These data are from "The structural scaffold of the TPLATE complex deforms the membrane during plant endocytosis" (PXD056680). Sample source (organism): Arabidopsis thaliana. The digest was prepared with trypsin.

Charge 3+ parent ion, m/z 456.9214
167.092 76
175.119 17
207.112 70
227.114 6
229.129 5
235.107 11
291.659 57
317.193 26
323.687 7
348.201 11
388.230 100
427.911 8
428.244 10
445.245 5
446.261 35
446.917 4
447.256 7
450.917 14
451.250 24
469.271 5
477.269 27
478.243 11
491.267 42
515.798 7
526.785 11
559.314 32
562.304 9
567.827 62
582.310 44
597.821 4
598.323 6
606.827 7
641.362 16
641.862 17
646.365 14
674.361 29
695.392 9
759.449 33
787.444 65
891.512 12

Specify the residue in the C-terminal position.
That is arginine (R).

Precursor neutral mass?
(m/z − 1.00728) × 3 = 1367.742 Da.

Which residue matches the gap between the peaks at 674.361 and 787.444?
The distance between the peaks is 113.083, which fits the residue mass of leucine or isoleucine (L/I), 113.084.

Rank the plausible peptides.
SFSRPVLH(+57.02)AAAR
Posterior probability: 90%

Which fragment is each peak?
y1 175.12; a2 207.11; y2-17 229.13; b2 235.11; y5^2 291.66; y3 317.19; y6^2 348.20; y4 388.23; y11^3 427.91; y11^3 M+1 428.24; y8^2 446.26; precursor-18^3 450.92; precursor-17^3 451.25; b4 478.24; b8^2 491.27; y9-17^2 515.80; b9^2 526.79; y10-17^2 559.31; b10^2 562.30; y10^2 567.83; y5 582.31; b11^2 597.82; b11^2 M+1 598.32; y11^2 641.36; y11^2 M+1 641.86; a6 646.37; b6 674.36; y6 695.39; a7 759.45; b7 787.44; y8 891.51